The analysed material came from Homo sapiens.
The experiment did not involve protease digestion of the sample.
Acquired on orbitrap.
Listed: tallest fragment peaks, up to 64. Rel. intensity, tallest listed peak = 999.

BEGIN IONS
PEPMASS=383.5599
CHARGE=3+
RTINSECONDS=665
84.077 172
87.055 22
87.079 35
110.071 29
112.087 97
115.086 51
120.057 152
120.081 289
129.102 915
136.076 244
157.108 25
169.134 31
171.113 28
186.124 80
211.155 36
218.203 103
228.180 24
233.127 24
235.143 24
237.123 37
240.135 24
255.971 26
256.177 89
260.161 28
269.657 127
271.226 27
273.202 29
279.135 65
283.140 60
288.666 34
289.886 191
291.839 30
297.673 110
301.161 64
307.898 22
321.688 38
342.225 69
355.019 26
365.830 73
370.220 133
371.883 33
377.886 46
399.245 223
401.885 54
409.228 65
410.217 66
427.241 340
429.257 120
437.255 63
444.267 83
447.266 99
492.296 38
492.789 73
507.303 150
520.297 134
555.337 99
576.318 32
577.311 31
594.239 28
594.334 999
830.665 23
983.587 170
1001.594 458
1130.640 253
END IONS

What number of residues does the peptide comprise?
Length: 10 residues.

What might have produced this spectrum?
RVNGKSGRKF (99%)

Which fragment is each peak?
  507.303 y4
  594.334 y5
  297.673 y5 2+
  256.177 b2
  370.220 b3
  427.241 b4
  555.337 b5
  321.688 b6 2+
  983.587 b9
  492.296 b9 2+
  577.311 y5-NH3
  288.666 y5-H2O 2+
  120.081 b2-NH3 2+
  409.228 b4-H2O
  410.217 b4-NH3
  269.657 b5-NH3 2+
  228.180 a2
  342.225 a3
  399.245 a4
  377.886 p-NH3 3+
  186.124 internal GK
  301.161 internal SGR
  429.257 internal KSGR
  87.055 imm. N
  112.087 imm. R-NH3

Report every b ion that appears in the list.
b2, b3, b4, b5, b6 and b9.